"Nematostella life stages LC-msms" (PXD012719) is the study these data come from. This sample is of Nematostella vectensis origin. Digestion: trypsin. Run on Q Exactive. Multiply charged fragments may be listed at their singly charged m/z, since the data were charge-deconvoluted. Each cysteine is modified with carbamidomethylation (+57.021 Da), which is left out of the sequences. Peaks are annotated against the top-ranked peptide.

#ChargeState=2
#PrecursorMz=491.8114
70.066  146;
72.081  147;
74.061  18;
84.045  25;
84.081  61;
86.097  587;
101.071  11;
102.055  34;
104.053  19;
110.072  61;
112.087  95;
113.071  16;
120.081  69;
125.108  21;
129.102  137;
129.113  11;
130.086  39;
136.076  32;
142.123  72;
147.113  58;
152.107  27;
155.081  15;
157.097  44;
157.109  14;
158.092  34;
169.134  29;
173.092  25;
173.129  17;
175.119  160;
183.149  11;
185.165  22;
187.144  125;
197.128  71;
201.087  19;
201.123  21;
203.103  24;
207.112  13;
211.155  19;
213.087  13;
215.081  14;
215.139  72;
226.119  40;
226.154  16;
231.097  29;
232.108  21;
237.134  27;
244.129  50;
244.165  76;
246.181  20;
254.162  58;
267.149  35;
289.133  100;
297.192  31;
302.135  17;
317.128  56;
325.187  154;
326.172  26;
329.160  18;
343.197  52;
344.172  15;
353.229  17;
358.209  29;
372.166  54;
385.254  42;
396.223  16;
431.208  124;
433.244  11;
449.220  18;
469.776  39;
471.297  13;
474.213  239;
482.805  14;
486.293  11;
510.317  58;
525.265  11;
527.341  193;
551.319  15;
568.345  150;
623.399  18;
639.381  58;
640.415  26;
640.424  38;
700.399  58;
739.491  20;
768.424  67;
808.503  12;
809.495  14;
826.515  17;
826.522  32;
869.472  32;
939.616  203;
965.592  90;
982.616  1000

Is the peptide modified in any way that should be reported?
Reportable modification: yes; carbamylation on the N-terminus.

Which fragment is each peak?
175.12: y1 +R; 527.34: y4 +PVR; 640.42: y5 +I; 739.49: y6 +V; 826.52: y7 +S; 157.10: b1 +(carb)-L; 244.13: b2 +S; 343.20: b3 +V; 808.50: b7; 157.11: y1-H2O; 158.09: y1-NH3; 510.32: y4-NH3; 623.40: y5-NH3; 809.50: y7-NH3; 226.12: b2-H2O; 325.19: b3-H2O; 129.10: a1; 482.81: prec-H2O^2+; 982.62: prec; 353.23: internal PVR; 70.07: P immonium; 72.08: V immonium; 86.10: L/I immonium; 112.09: R-NH3 immonium; 129.11: R immonium

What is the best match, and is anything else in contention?
(carb)-LSVIPVRR - very likely